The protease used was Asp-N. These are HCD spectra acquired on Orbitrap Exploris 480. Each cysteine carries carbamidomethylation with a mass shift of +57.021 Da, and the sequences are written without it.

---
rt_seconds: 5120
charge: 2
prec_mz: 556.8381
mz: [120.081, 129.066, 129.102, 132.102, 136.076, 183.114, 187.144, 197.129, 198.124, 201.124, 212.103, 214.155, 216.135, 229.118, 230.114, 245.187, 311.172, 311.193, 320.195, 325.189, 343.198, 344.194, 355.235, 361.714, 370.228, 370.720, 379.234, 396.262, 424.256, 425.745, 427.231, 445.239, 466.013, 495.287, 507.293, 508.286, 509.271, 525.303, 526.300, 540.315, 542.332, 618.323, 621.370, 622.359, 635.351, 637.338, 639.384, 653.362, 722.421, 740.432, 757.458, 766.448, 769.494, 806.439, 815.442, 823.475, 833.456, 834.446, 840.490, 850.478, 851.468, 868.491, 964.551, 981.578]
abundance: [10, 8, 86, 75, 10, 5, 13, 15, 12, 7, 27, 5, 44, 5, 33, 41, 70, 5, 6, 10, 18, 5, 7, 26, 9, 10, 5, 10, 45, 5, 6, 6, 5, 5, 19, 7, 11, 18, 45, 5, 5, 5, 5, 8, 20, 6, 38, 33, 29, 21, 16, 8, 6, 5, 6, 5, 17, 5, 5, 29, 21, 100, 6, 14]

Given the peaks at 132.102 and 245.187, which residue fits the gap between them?
The interval measures 113.085 and matches leucine or isoleucine (L/I), residue mass 113.084.

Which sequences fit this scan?
  SKPNVLTQIL (0.99)

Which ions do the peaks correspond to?
y(1) (132.102), b(2)-H2O (198.124), int PN (212.103), b(2) (216.135), int TQ (230.114), y(2) (245.187), int PNV (311.172), b(6)-H2O^2 (311.193), b(6)^2 (320.195), int LTQ-H2O (325.189), int LTQ (343.198), y(3)-H2O (355.235), b(7)-H2O^2 (361.714), b(7)^2 (370.720), int PNVL (424.256), b(8)-H2O^2 (425.745), b(4) (427.231), b(5)-H2O (508.286), b(5)-NH3 (509.271), int PNVLT (525.303), b(5) (526.300), b(6)-H2O (621.370), b(6)-NH3 (622.359), b(6) (639.384), int PNVLTQ (653.362), b(7)-H2O (722.421), b(7) (740.432), b(8)-H2O (850.478), b(8)-NH3 (851.468), b(8) (868.491), b(9)-NH3 (964.551), b(9) (981.578)

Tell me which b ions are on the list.
b2, b4, b5, b6, b7, b8 and b9.

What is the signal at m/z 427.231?
m/z 427.231 is identified as b(4), representing the first 4 residues (SKPN), charge 1+.